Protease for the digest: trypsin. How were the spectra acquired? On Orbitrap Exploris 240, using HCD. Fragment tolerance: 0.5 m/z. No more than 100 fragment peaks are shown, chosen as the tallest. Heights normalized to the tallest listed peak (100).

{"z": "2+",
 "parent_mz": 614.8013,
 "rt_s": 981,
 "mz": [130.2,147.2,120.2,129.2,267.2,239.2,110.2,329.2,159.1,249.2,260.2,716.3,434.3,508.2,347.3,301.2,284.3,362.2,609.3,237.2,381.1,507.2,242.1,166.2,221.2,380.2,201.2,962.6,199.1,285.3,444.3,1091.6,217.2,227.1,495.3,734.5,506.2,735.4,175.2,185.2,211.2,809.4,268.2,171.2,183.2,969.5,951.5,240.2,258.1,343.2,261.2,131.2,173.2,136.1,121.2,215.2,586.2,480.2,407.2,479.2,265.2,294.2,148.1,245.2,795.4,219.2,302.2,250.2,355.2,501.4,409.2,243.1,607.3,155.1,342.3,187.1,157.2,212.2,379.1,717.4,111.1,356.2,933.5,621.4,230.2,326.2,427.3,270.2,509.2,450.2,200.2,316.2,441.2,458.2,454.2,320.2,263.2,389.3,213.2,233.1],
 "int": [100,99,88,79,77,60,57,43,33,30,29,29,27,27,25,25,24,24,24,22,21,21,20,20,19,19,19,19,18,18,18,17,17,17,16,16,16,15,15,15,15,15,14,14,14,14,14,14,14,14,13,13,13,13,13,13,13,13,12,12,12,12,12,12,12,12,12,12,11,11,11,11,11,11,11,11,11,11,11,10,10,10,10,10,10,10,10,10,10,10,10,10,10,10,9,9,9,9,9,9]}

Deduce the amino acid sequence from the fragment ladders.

Precursor record: m/z 614.8013 | charge 2+ | neutral mass 1227.588 Da.

y fragments, read from the C-terminus, starting with one water and one proton (19.018):
y1 147.2: +128.2 = K/Q
y2 260.2: +113.0 = L/I
y3 347.3: +87.1 = S
y4 434.3: +87.0 = S
y6 734.5: +300.2 = possibly H + Y, or N + W (order not shown)
y8 962.6: +228.1 = possibly D + L/I, or E + V, or M + P, or N + N (order not shown)
y9 1091.6: +129.0 = E
Mass difference, last y ion to MH+: 137.0 = H

b series read N-terminus first; origin at a proton (1.007):
b2 267.2: +266.2 = possibly C + Y, or E + H (order not shown)
b3 380.2: +113.0 = L/I
b4 495.3: +115.1 = D
b5 609.3: +114.0 = N
b6 795.4: +186.1 = W
b8 969.5: +174.1 = possibly A + C, or S + S (order not shown)
Going from the last b ion to the whole peptide (MH+ minus water): 241.1 = possibly K/Q + L/I (order not shown)

Match: HEIDNWSSIK, calculated mass 1227.588 Da. Caveat: nothing in these steps tells L from I or K from Q.

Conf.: 0.99
Fragment ions: y1-H2O 129.2 | y1-NH3 130.2 | y1 147.2 | Imm-W 159.1 | a2 239.2 | b2-H2O 249.2 | y2 260.2 | b2 267.2 | y3-H2O 329.2 | y3 347.3 | b3-H2O 362.2 | b3 380.2 | y4 434.3 | b4 495.3 | b5 609.3 | y6 734.5 | b6 795.4 | y8 962.6 | b8 969.5 | y9 1091.6